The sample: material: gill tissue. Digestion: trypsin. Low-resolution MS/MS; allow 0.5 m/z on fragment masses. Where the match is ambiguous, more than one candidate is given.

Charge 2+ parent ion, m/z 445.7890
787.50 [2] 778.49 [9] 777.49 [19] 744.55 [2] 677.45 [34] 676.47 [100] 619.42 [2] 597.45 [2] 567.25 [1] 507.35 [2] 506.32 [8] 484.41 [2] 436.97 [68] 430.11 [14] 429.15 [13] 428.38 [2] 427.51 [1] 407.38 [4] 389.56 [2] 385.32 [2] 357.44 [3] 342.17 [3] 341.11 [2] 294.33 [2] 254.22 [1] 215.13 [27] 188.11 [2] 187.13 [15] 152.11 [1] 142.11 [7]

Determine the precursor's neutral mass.
Using (m/z − 1.00728) × 2, the mass is 889.563 Da.

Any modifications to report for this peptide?
No reportable modification.

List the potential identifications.
1. ITGIVIFK (prob. 99%)

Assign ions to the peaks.
ion	m/z
a2	187.13
b2	215.13
b3-H2O	254.22
a4	357.44
b4	385.32
y3	407.38
precursor-H2O^2	436.97
b5	484.41
y4	506.32
y4 M+1	507.35
b6	597.45
y6	676.47
y6 M+1	677.45
b7	744.55
y7	777.49
y7 M+1	778.49